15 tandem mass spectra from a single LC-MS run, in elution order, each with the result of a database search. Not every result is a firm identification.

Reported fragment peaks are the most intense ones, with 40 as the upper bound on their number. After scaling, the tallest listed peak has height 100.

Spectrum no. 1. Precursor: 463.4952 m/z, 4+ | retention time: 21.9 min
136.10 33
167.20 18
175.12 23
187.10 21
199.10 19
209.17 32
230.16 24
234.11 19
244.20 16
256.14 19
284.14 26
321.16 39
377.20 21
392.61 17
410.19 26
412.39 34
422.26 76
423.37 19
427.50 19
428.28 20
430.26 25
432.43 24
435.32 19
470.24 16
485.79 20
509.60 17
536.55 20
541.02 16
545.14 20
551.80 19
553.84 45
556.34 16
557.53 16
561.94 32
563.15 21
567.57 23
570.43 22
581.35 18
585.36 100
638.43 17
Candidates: no confident match

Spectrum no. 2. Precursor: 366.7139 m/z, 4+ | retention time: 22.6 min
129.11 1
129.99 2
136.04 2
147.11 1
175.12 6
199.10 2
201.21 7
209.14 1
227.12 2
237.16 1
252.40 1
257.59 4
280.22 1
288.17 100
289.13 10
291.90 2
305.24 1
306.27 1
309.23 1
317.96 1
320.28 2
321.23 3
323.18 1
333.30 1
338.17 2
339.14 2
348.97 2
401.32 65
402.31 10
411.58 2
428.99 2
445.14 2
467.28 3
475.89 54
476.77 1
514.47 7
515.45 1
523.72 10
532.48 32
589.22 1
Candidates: unknown

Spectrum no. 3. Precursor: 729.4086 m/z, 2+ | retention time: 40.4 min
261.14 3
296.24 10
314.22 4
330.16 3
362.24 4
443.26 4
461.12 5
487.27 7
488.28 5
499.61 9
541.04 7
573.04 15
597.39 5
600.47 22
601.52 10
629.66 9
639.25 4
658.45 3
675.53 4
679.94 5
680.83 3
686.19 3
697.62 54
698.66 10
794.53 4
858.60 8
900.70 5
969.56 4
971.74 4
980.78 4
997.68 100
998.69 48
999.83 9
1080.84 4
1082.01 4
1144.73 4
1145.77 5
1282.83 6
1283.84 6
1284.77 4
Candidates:
1) VTIM(+15.99)PK(+57.02)DIQLAR 45%
2) VTIM(+15.99)PKD(+57.02)IQLAR 25%
Localization is not certain.
Peak identities (best match): [(487.27, "y4"), (600.47, "y5"), (900.70, "y7"), (997.68, "y8"), (499.61, "y8(2+)"), (1144.73, "y9"), (573.04, "y9(2+)"), (629.66, "y10(2+)"), (679.94, "y11(2+)"), (314.22, "b3"), (858.60, "b7"), (971.74, "b8"), (980.78, "y8-NH3"), (296.24, "b3-H2O"), (443.26, "b4-H2O"), (601.52, "y5 13C"), (998.69, "y8 13C")]

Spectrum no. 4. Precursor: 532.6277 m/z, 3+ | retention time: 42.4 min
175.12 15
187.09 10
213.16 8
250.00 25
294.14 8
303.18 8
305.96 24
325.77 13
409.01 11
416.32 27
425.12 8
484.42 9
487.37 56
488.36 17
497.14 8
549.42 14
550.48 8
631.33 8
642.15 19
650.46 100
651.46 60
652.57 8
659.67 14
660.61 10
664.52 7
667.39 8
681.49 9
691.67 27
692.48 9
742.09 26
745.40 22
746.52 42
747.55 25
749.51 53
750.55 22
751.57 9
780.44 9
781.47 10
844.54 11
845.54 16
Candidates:
1) KTVTAMDVVYALQR as its M+1 isotope 99%
Chemical formula: C70H119N19O21S; Theoretical neutral mass: 1593.8549 Da
Peak identities: [(175.12, "y1"), (303.18, "y2"), (416.32, "y3"), (487.37, "y4"), (650.46, "y5"), (325.77, "y5(2+)"), (749.51, "y6"), (425.12, "y7(2+)"), (213.16, "b2-NH3"), (484.42, "b5-NH3"), (488.36, "y4 13C"), (750.55, "y6 13C")]

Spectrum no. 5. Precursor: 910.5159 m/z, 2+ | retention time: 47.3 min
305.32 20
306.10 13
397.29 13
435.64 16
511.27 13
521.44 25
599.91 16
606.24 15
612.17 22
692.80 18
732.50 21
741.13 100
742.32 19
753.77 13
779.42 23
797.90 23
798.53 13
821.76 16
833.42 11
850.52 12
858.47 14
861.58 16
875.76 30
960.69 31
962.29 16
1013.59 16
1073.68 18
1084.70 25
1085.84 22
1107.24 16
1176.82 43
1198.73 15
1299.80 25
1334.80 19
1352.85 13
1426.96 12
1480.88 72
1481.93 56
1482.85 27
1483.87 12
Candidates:
1) LLLPGELAK(+57.02)HAVSEGTK 25%
2) LLLPGELAKH(+57.02)AVSEGTK 15%
Localization is not certain.
Peak identities (best match): [(305.32, "y3"), (521.44, "y5"), (1013.59, "y9"), (1084.70, "y10"), (692.80, "y13(2+)"), (1480.88, "y14"), (741.13, "y14(2+)"), (1299.80, "b12"), (1481.93, "y14 13C")]

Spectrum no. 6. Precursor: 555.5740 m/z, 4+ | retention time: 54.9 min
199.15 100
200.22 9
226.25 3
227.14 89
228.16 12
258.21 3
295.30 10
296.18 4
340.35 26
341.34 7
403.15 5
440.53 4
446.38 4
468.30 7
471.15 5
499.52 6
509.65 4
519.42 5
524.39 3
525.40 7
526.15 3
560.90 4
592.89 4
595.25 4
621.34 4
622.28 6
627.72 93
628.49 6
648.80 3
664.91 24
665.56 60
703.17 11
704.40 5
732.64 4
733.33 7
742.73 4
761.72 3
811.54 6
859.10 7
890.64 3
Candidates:
1) LLLPGELAKHAVSEGTK(+57.02)AVTK 45%
2) LLLPGELAKHAVSE(+57.02)GTKAVTK 10%
3) LLLPGELAKH(+57.02)AVSEGTKAVTK 5%
4) LLLPGELAK(+57.02)HAVSEGTKAVTK 5%
Localization is not certain.
Peak identities (best match): [(890.64, "y8"), (627.72, "y18(3+)"), (703.17, "y20(3+)"), (227.14, "b2"), (340.35, "b3"), (468.30, "b9(2+)"), (665.56, "b13(2+)"), (199.15, "a2")]

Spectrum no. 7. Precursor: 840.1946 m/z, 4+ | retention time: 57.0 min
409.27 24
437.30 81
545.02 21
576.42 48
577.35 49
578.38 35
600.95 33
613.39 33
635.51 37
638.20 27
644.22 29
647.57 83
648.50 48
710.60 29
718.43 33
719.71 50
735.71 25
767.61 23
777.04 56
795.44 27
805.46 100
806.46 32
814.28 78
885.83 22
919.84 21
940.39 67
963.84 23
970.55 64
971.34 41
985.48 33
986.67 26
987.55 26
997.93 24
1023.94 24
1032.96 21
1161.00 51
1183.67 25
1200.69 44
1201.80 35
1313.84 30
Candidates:
1) SIVHPSYNSNTLNNDIM(+57.02)LIKLKSAASLNSR 15%
2) SIVHPSYNSNTLNNDIMLIKLK(+57.02)SAASLNSR 10%
3) SIVHPSYNSNTLNNDIMLIK(+57.02)LKSAASLNSR 10%
Localization is not certain.
Peak identities (best match): [(576.42, "y5"), (647.57, "y6"), (718.43, "y7"), (805.46, "y8"), (437.30, "b4"), (985.48, "b9"), (1200.69, "b11"), (600.95, "b11(2+)"), (1313.84, "b12"), (885.83, "b16(2+)"), (1032.96, "b28(3+)"), (1183.67, "b11-NH3"), (970.55, "b17-H2O(2+)"), (409.27, "a4"), (806.46, "y8 13C"), (986.67, "b9 13C"), (1201.80, "b11 13C")]

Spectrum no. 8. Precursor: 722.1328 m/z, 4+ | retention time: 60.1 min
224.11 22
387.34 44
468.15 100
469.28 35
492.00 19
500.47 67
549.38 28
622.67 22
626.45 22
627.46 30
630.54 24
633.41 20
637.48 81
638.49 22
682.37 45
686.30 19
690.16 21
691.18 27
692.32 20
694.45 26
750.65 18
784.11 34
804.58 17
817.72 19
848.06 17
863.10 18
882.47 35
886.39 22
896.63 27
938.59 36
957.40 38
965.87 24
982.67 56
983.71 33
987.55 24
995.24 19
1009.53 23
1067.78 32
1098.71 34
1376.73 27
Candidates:
1) QLEDGRTLSDYNIQK(+57.02)ESTLHLVLR 35%
Peak identities: [(387.34, "y3"), (500.47, "y4"), (637.48, "y5"), (750.65, "y6"), (938.59, "y8"), (1067.78, "y9"), (691.18, "y11(2+)"), (804.58, "y13(2+)"), (886.39, "y14(2+)"), (882.47, "y22(3+)"), (817.72, "b14(2+)"), (224.11, "b2-H2O"), (682.37, "b6-NH3"), (638.49, "y5 13C")]

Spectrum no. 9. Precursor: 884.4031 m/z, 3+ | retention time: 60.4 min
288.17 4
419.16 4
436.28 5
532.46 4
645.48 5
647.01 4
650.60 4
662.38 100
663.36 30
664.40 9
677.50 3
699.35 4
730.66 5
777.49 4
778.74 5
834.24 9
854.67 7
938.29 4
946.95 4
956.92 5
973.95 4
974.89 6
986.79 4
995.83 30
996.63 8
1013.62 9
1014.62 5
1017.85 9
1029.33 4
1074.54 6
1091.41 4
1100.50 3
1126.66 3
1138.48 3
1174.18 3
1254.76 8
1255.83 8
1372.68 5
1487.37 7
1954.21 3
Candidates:
1) GTFAQLSELHC(+57.02)DKLHVDPENFR with a calcium ion in place of two protons (+37.947 Da); the site is not settled 40%
Peak identities: [(436.28, "y3"), (662.38, "y5"), (777.49, "y6"), (1013.62, "y8"), (1126.66, "y9"), (1254.76, "y10"), (973.95, "y15(2+)"), (1017.85, "y16(2+)"), (1138.48, "y18(2+)"), (834.24, "b8"), (699.35, "b12(2+)"), (938.29, "b16(2+)"), (995.83, "b17(2+)"), (419.16, "y3-NH3"), (645.48, "y5-NH3"), (288.17, "b3-H2O"), (677.50, "a7"), (663.36, "y5 13C"), (1014.62, "y8 13C"), (1255.83, "y10 13C")]

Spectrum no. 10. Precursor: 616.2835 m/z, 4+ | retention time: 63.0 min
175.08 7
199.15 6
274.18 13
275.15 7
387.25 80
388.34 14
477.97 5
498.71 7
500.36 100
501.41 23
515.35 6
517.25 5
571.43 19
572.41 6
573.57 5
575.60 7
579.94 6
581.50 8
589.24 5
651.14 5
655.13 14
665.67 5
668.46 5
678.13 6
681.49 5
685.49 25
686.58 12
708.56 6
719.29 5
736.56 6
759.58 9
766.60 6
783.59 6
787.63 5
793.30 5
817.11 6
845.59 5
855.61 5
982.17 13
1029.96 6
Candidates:
1) NC(+57.02)ELFEKHGEYGFQNALIVR with a calcium ion in place of two protons (+37.947 Da) (unlocalised) 90%
Peak identities: [(175.08, "y1"), (274.18, "y2"), (387.25, "y3"), (500.36, "y4"), (571.43, "y5"), (685.49, "y6"), (517.25, "b4"), (793.30, "b6"), (982.17, "b16(2+)"), (655.13, "b16(3+)"), (668.46, "y6-NH3"), (388.34, "y3 13C"), (501.41, "y4 13C"), (572.41, "y5 13C"), (686.58, "y6 13C")]

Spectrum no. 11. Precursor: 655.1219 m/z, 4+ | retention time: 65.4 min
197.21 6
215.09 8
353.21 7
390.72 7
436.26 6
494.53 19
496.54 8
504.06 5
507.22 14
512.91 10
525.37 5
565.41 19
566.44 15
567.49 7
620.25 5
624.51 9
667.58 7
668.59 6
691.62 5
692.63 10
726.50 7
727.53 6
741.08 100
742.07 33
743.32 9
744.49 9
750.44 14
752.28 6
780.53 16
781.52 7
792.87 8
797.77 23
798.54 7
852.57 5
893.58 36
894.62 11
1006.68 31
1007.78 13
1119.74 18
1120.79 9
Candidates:
1) EIQTAVRLLLPGELAK(+57.02)HAVSEGTK 20%
2) EIQTAVRLLLPGELAKH(+57.02)AVSEGTK 15%
Localization is not certain.
Peak identities (best match): [(620.25, "y6"), (507.22, "y9(2+)"), (741.08, "y14(2+)"), (494.53, "y14(3+)"), (797.77, "y15(2+)"), (512.91, "b9(2+)"), (353.21, "b3-H2O"), (525.37, "b5-H2O"), (624.51, "b6-H2O"), (780.53, "b7-H2O"), (893.58, "b8-H2O"), (1006.68, "b9-H2O"), (1119.74, "b10-H2O"), (215.09, "a2"), (692.63, "y13(2+) or y19(3+)"), (894.62, "b8-H2O 13C"), (1007.78, "b9-H2O 13C"), (1120.79, "b10-H2O 13C")]

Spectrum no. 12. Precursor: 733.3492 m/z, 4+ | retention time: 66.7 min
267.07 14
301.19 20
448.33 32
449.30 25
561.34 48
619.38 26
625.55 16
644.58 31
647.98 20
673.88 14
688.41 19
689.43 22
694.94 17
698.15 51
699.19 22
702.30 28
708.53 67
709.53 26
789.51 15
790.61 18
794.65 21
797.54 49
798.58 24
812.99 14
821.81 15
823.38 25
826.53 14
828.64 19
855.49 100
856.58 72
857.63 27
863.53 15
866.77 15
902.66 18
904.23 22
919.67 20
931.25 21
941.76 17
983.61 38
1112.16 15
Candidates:
1) HYGPGWVSM(+15.99)AN(+0.98)AGKDTNGSQFFITTVK 50%
2) HYGPGWVSM(+15.99)ANAGKDTN(+0.98)GSQFFITTVK 40%
Localization is not certain.
Peak identities (best match): [(448.33, "y4"), (561.34, "y5"), (708.53, "y6"), (855.49, "y7"), (983.61, "y8"), (821.81, "y15(2+)"), (301.19, "b2"), (698.15, "b6"), (797.54, "b7"), (902.66, "b17(2+)"), (931.25, "b18(2+)"), (1112.16, "b21(2+)"), (828.64, "b23(3+)"), (812.99, "y15-H2O(2+)"), (941.76, "y18-H2O(2+)"), (699.19, "b6 13C"), (709.53, "y6 13C"), (798.58, "b7 13C")]

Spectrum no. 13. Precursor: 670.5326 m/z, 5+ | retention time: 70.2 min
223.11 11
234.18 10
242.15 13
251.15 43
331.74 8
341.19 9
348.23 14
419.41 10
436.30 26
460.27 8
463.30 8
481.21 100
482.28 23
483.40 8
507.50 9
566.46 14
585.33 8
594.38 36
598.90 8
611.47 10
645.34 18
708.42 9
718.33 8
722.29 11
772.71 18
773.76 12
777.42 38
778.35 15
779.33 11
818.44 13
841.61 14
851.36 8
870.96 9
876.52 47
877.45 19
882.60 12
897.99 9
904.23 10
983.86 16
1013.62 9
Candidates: no peptide assigned

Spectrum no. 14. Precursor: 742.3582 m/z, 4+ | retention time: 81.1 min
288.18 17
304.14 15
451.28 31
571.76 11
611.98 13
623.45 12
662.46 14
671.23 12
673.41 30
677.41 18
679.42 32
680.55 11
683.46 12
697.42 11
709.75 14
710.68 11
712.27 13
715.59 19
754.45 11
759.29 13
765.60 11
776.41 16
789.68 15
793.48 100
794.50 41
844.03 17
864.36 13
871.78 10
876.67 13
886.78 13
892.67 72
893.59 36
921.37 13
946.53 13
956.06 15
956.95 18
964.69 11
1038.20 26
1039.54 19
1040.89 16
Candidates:
1) (+57.02)-QVHPDTGISSKAM(+15.99)GIMNSFVNDIFER 10%
2) (+57.02)-QVHPDTGISSKAMGIM(+15.99)NSFVNDIFER 10%
3) QVHPDTGISSK(+57.02)AM(+15.99)GIMNSFVNDIFER 5%
Localization is not certain.
Peak identities (best match): [(304.14, "y2"), (451.28, "y3"), (679.42, "y5"), (793.48, "y6"), (892.67, "y7"), (1039.54, "y8"), (964.69, "b18(2+)"), (1038.20, "b19(2+)"), (776.41, "y6-NH3"), (789.68, "b15-H2O(2+)"), (680.55, "y5 13C"), (794.50, "y6 13C"), (893.59, "y7 13C")]

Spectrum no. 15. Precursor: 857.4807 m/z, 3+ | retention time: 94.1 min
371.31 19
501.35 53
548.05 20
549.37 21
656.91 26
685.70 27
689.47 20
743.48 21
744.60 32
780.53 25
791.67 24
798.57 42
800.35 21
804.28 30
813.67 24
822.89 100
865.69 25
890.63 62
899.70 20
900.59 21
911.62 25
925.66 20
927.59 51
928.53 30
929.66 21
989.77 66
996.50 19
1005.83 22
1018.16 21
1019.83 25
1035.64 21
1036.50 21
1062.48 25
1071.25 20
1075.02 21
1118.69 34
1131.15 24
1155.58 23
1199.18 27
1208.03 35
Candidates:
1) ISGLIYEETRGVLKVFLENVIR + a sodium ion in place of a proton (+21.982 Da) (site open) 40%
Peak identities: [(501.35, "y4"), (743.48, "y6"), (890.63, "y7"), (989.77, "y8"), (822.89, "y14(2+)"), (371.31, "b4"), (798.57, "b7"), (927.59, "b8"), (791.67, "b14(2+)"), (813.67, "y14-H2O(2+)"), (780.53, "b7-H2O"), (928.53, "b8 13C")]

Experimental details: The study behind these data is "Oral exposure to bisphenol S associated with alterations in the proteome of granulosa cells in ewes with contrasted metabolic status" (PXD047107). Sample from Ovis aries. The study examines how chronic oral bisphenol S exposure (0 or 50 µg/kg/day) affects the granulosa cell proteome of ewes on restricted or well-fed diets, in a 2x2 design with 4 pooled biological replicates per group. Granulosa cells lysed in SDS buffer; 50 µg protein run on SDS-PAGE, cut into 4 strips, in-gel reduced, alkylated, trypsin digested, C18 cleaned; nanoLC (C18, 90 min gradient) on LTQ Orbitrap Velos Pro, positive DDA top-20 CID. For digestion, trypsin was used. Mass spectrometer used: LTQ Orbitrap Velos. Fragment masses are of low resolution, good to about 0.5 m/z.